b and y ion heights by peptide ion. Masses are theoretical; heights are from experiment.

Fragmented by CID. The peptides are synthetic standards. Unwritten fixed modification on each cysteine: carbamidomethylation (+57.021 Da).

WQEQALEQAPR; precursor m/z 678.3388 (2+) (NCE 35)
- 272.17 / 31 <y2>
- 315.15 / 22 <b2>
- 343.21 / 24 <y3>
- 357.20 / 1 <y6++>
- 392.72 / 1 <y7++>
- 444.19 / 11 <b3>
- 471.27 / 32 <y4>
- 572.25 / 13 <b4>
- 585.30 / 8 <y10++>
- 600.31 / 50 <y5>
- 643.28 / 34 <b5>
- 713.39 / 56 <y6>
- 756.37 / 18 <b6>
- 784.43 / 38 <y7>
- 885.41 / 22 <b7>
- 912.49 / 31 <y8>
- 1013.47 / 21 <b8>
- 1041.53 / 100 <y9>
- 1084.51 / 38 <b9>
- 1169.59 / 2 <y10>
- 1181.56 / 6 <b10>

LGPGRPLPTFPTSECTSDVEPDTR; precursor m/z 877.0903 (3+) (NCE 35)
- 276.17 / 20 <y2>
- 325.19 / 1 <b4>
- 346.22 / 1 <b7++>
- 358.68 / 1 <y6++>
- 391.19 / 1 <y3>
- 445.27 / 1 <b9++>
- 481.29 / 4 <b5>
- 488.25 / 48 <y4>
- 518.80 / 5 <b10++>
- 567.33 / 3 <b11++>
- 578.34 / 1 <b6>
- 590.25 / 4 <y10++>
- 617.29 / 40 <y5>
- 654.77 / 1 <y11++>
- 661.37 / 4 <b13++>
- 691.42 / 14 <b7>
- 698.29 / 1 <y12++>
- 716.36 / 23 <y6>
- 725.89 / 18 <b14++>
- 748.81 / 2 <y13++>
- 788.48 / 8 <b8>
- 797.34 / 53 <y14++>
- 805.90 / 21 <b15++>
- 831.38 / 15 <y7>
- 856.43 / 25 <b16++>
- 870.87 / 1 <y15++>
- 889.53 / 4 <b9>
- 899.94 / 10 <b17++>
- 918.42 / 21 <y8>
- 921.40 / 2 <y16++>
- 957.46 / 31 <b18++>
- 969.92 / 19 <y17++>
- 1006.99 / 55 <b19++>
- 1019.46 / 20 <y9>
- 1026.46 / 1 <y18++>
- 1036.59 / 42 <b10>
- 1071.51 / 100 <b20++>
- 1074.99 / 3 <y19++>
- 1120.04 / 3 <b21++>
- 1133.65 / 1 <b11>
- 1177.55 / 53 <b22++>
- 1179.49 / 17 <y10>
- 1181.55 / 3 <y21++>
- 1230.08 / 2 <y22++>
- 1234.69 / 4 <b12>
- 1258.59 / 1 <y23++>
- 1308.54 / 5 <y11>
- 1321.73 / 1 <b13>
- 1395.57 / 4 <y12>
- 1450.77 / 3 <b14>
- 1496.62 / 3 <y13>
- 1593.67 / 6 <y14>
- 1610.80 / 1 <b15>
- 1711.85 / 1 <b16>
- 1841.79 / 1 <y16>

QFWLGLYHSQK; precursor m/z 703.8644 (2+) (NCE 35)
- 275.17 / 5 <y2>
- 276.13 / 6 <b2>
- 331.67 / 5 <y5++>
- 362.20 / 22 <y3>
- 388.21 / 13 <y6++>
- 416.72 / 5 <y7++>
- 462.21 / 28 <b3>
- 473.26 / 15 <y8++>
- 499.26 / 31 <y4>
- 523.27 / 4 <b8++>
- 566.30 / 13 <y9++>
- 566.78 / 13 <b9++>
- 575.30 / 21 <b4>
- 632.32 / 38 <b5>
- 639.84 / 18 <y10++>
- 662.33 / 88 <y5>
- 745.40 / 13 <b6>
- 775.41 / 19 <y6>
- 832.43 / 100 <y7>
- 908.47 / 3 <b7>
- 945.52 / 31 <y8>
- 1045.53 / 14 <b8>
- 1131.59 / 8 <y9>
- 1132.56 / 6 <b9>
- 1260.62 / 15 <b10>
- 1278.66 / 3 <y10>

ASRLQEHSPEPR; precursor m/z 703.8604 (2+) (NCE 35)
- 272.17 / 68 <y2>
- 315.18 / 4 <b3>
- 343.19 / 1 <b6++>
- 361.68 / 1 <y6++>
- 401.21 / 1 <y3>
- 426.20 / 1 <y7++>
- 428.26 / 1 <b4>
- 455.23 / 1 <b8++>
- 490.23 / 3 <y8++>
- 498.27 / 9 <y4>
- 503.76 / 2 <b9++>
- 556.32 / 6 <b5>
- 568.28 / 4 <b10++>
- 585.30 / 11 <y5>
- 616.80 / 3 <b11++>
- 624.83 / 4 <y10++>
- 668.34 / 2 <y11++>
- 685.36 / 41 <b6>
- 722.36 / 30 <y6>
- 822.42 / 7 <b7>
- 851.40 / 5 <y7>
- 909.45 / 9 <b8>
- 979.46 / 7 <y8>
- 1006.51 / 2 <b9>
- 1092.54 / 7 <y9>
- 1135.55 / 100 <b10>
- 1232.60 / 3 <b11>
- 1248.64 / 1 <y10>

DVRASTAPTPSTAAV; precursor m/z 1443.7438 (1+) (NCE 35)
- 442.24 / 1 <b4>
- 448.24 / 1 <y5>
- 529.27 / 2 <b5>
- 545.29 / 13 <y6>
- 630.32 / 6 <b6>
- 646.34 / 1 <y7>
- 701.36 / 6 <b7>
- 743.39 / 13 <y8>
- 798.41 / 1 <b8>
- 814.43 / 4 <y9>
- 899.46 / 5 <b9>
- 915.48 / 2 <y10>
- 996.51 / 1 <b10>
- 1002.51 / 1 <y11>
- 1073.55 / 1 <y12>
- 1083.54 / 3 <b11>
- 1184.59 / 7 <b12>
- 1229.65 / 12 <y13>
- 1255.63 / 6 <b13>
- 1326.66 / 4 <b14>
- 1328.72 / 100 <y14>

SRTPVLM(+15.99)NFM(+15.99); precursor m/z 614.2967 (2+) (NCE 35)
- 244.14 / 16 <b2>
- 271.16 / 1 <b5++>
- 313.12 / 25 <y2>
- 345.19 / 30 <b3>
- 401.22 / 1 <b7++>
- 427.16 / 36 <y3>
- 442.24 / 1 <b4>
- 458.24 / 3 <b8++>
- 531.77 / 53 <b9++>
- 541.31 / 100 <b5>
- 574.20 / 78 <y4>
- 654.39 / 77 <b6>
- 687.28 / 82 <y5>
- 786.35 / 1 <y6>
- 801.43 / 63 <b7>
- 883.41 / 38 <y7>
- 915.47 / 30 <b8>
- 984.45 / 28 <y8>
- 1062.54 / 63 <b9>

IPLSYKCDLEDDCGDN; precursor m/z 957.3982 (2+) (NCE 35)
- 305.11 / 1 <y3>
- 324.23 / 2 <b3>
- 411.26 / 2 <b4>
- 465.14 / 10 <y4>
- 489.24 / 1 <b8++>
- 574.32 / 5 <b5>
- 580.17 / 4 <y5>
- 610.30 / 1 <b10++>
- 695.19 / 9 <y6>
- 702.42 / 7 <b6>
- 725.33 / 6 <b12++>
- 752.27 / 1 <y12++>
- 805.35 / 14 <b13++>
- 824.24 / 12 <y7>
- 833.86 / 5 <b14++>
- 852.33 / 5 <y14++>
- 862.45 / 4 <b7>
- 891.37 / 100 <b15++>
- 900.86 / 34 <y15++>
- 937.32 / 7 <y8>
- 977.48 / 14 <b8>
- 1052.35 / 2 <y9>
- 1090.56 / 21 <b9>
- 1212.38 / 5 <y10>
- 1219.60 / 32 <b10>
- 1334.63 / 18 <b11>
- 1340.47 / 6 <y11>
- 1449.66 / 22 <b12>
- 1503.54 / 6 <y12>
- 1590.57 / 9 <y13>
- 1609.69 / 2 <b13>
- 1666.71 / 1 <b14>
- 1703.65 / 3 <y14>